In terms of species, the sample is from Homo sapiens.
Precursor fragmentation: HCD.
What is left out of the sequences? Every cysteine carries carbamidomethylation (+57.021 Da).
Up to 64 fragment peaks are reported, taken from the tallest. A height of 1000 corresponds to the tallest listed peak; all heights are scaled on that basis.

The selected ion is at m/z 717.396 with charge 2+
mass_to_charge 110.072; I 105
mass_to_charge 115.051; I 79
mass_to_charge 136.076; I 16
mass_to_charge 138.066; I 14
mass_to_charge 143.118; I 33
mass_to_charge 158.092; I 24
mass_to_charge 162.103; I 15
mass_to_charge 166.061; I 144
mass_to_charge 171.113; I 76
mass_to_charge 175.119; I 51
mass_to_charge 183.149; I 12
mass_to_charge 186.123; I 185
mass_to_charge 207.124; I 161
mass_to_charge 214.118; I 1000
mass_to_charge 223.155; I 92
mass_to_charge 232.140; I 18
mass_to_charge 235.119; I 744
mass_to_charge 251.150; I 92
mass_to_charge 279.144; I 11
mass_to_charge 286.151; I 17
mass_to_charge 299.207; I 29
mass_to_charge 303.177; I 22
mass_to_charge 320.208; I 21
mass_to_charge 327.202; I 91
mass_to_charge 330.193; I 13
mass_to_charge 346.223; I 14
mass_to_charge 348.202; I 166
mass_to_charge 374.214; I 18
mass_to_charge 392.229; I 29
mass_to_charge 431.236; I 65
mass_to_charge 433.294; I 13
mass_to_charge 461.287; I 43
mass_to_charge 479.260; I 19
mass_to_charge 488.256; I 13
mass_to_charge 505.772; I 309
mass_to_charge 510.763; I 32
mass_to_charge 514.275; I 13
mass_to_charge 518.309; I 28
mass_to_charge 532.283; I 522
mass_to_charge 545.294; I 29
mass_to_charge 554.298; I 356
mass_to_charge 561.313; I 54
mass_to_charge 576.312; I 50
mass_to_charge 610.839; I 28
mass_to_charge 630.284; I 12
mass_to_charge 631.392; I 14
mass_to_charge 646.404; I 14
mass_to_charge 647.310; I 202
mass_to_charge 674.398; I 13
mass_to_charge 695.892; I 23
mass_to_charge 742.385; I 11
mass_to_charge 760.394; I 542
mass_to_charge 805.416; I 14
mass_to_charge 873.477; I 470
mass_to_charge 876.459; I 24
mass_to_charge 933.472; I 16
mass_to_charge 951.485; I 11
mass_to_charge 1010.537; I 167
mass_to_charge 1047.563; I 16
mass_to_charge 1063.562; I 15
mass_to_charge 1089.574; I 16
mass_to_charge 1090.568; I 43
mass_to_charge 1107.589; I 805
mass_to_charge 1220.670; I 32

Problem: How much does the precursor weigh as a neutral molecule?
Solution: That works out to 1432.777 Da: (m/z − 1.00728) × 2.

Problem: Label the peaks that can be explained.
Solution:
y1+: 175.119
y2+: 232.140
y3+: 303.177
y4+: 374.214
y5+: 431.236
y6+: 532.283
y7+: 647.310
y8+: 760.394
y9+: 873.477
y10+: 1010.537
y10++: 505.772
y11+: 1107.589
y11++: 554.298
y12+: 1220.670
y12++: 610.839
b1+: 115.051
b2+: 214.118
b3+: 327.202
b5+: 561.313
b6+: 674.398
y1-NH3+: 158.092
y3-NH3+: 286.151
y6-H2O+: 514.275
y7-NH3+: 630.284
y8-H2O+: 742.385
y11-H2O+: 1089.574
y11-NH3+: 1090.568
y11-H2O++: 545.294
a2+: 186.123
a3+: 299.207
a6+: 646.404
PH-CO internal: 207.124
HI-CO internal: 223.155
PH internal: 235.119
HI internal: 251.150
LPH internal: 348.202
LPHI internal: 461.287
HILD internal: 479.260
PHILD internal: 576.312
imm(H): 110.072

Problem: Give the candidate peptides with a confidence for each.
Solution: (carb)-AVLPHILDTGAAGR (confidence 0.99)

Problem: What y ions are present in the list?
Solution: y1, y2, y3, y4, y5, y6, y7, y8, y9, y10, y11 and y12.